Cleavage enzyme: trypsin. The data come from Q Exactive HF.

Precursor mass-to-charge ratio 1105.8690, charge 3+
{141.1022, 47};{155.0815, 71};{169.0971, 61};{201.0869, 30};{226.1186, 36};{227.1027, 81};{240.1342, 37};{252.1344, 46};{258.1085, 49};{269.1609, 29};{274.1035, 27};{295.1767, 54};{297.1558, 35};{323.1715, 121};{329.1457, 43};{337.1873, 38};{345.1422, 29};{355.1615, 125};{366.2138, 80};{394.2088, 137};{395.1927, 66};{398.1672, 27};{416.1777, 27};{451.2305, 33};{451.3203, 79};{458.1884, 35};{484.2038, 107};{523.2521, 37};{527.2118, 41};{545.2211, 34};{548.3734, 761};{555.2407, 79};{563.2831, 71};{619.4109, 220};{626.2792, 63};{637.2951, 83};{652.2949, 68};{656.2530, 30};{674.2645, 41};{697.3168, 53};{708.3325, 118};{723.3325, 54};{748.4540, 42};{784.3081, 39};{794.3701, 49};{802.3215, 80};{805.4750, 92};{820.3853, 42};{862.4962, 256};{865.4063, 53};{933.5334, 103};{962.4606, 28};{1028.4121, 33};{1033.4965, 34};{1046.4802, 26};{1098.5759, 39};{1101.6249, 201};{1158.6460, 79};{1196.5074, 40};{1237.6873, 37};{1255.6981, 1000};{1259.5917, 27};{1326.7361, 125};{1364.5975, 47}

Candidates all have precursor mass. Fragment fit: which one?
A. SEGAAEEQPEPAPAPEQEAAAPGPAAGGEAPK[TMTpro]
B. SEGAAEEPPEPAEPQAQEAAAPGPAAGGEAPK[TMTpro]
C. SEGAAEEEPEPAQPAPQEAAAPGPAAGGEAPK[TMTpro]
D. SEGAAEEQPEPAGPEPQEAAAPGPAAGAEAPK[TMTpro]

Select A (SEGAAEEQPEPAPAPEQEAAAPGPAAGGEAPK[TMTpro]).

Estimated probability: 0.99
Labelled peaks: 141.10 -> internal PA-CO, 155.08 -> internal PG, 169.10 -> internal PA, 201.09 -> internal AE, 226.12 -> internal QP, 227.10 -> internal PE, 240.13 -> internal APA, 252.13 -> internal PGP, 258.11 -> internal EQ, 274.10 -> b3, 297.16 -> internal AAPG, 323.17 -> internal APGP, 329.15 -> internal QEA, 337.19 -> internal PAPA, 345.14 -> b4, 355.16 -> internal EQP, 366.21 -> y4-NH3^2, 394.21 -> internal PGPAA, 395.19 -> internal PEPA, 398.17 -> b5-H2O, 416.18 -> b5, 451.23 -> internal PGPAAG, 451.32 -> y1, 458.19 -> internal AEEQ, 484.20 -> internal EEQP, 523.25 -> internal PAPEQ, 527.21 -> b6-H2O, 545.22 -> b6, 548.37 -> y2, 555.24 -> internal PEQEA, 563.28 -> internal PEPAPA, 619.41 -> y3, 626.28 -> internal PEQEAA, 652.29 -> internal PAPEQE, 656.25 -> b7-H2O, 674.26 -> b7, 748.45 -> y4, 784.31 -> b8-H2O, 802.32 -> b8, 805.48 -> y5, 862.50 -> y6, 933.53 -> y7, 1028.41 -> b10, 1101.62 -> y9, 1158.65 -> y10, 1196.51 -> b12, 1237.69 -> y11-H2O, 1255.70 -> y11, 1326.74 -> y12, 1364.60 -> b14